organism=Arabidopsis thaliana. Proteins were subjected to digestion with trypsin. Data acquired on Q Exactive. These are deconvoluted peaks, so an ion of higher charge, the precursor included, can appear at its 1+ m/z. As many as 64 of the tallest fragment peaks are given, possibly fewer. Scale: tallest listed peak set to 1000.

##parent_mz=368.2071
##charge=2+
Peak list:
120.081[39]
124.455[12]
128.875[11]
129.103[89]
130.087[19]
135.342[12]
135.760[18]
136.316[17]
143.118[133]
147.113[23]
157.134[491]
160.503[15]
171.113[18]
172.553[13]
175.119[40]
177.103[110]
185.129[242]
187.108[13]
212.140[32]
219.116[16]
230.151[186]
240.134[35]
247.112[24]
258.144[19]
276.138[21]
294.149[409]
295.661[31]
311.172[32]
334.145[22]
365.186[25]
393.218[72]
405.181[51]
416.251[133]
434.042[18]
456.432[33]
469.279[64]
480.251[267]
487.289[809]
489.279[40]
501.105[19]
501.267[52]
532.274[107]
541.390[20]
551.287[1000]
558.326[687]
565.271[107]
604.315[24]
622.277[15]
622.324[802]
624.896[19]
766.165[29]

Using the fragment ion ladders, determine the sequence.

The 2+ precursor ion, m/z 368.2071, has neutral mass 734.400 Da.

y series | from C-terminus | start H2O + H+ (19.018):
y1 147.113: +128.095 = K
y2 294.149: +147.036 = M(+15.99)
y3 393.218: +99.069 = V
y4 480.251: +87.033 = S
y5 551.287: +71.036 = A
y6 622.324: +71.037 = A
From the final y ion to the full peptide (MH+): 113.08 = L/I

Peptide matched to the spectrum: LAASVM(ox)K, computed mass 734.400 Da. The masses do not tell L from I, so that choice is not read from the ladders.

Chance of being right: 0.99
Assignments: y1 = 147.113, y2 = 294.149, y3 = 393.218, y4 = 480.251, y5 = 551.287, y6 = 622.324, b2 = 185.129, y1-H2O = 129.103, y1-NH3 = 130.087, y2-CH4SO = 230.151, y2-H2O = 276.138, y4-CH4SO = 416.251, y5-CH4SO = 487.289, y6-CH4SO = 558.326, y6-H2O = 604.315, a2 = 157.134, int(SV) = 187.108, int(VM(ox)-CO) = 219.116, int(ASV-H2O) = 240.134, int(VM(ox)) = 247.112, int(ASV) = 258.144, int(SVM(ox)) = 334.145, int(ASVM(ox)) = 405.181